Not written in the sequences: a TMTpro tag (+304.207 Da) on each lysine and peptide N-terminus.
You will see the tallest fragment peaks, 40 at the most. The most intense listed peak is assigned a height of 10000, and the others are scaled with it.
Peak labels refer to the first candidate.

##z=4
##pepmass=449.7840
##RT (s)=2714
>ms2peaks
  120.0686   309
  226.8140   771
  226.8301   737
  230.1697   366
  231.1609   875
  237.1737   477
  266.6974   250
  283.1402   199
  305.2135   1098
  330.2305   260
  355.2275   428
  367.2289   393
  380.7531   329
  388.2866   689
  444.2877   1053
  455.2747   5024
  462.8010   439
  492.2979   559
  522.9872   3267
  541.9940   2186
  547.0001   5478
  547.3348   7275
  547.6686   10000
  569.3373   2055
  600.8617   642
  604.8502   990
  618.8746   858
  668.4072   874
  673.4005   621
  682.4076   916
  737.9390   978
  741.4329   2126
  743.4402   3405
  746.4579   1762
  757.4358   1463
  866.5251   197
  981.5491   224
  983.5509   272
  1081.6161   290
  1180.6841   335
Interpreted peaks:
| m/z | ion |
|---|---|
| 367.2289 | y4(2+) |
| 569.3373 | y7(2+) |
| 618.8746 | y8(2+) |
| 668.4072 | y9(2+) |
| 231.1609 | b1(2+) |
| 330.2305 | b3(2+) |
| 380.7531 | b4(2+) |
| 355.2275 | b6(3+) |
| 673.4005 | b9(2+) |
| 600.8617 | b8-17(2+) |
| 305.2135 | whole tag |
Top hit: RVVTFRPGQK (90%)
PTMs: only the fixed ones
Molecular formula: C69[13C]14H140N20[15N]4O19
Calculated monoisotopic mass: 1795.1078 Da
Precursor mass error: -0.5 ppm
Precursor neutral mass: 1795.107 Da
Order not fixed by the main ion series: F5-R6, P7-Q9

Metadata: The digestion used trypsin. What were the spectra measured on? Orbitrap Fusion Lumos.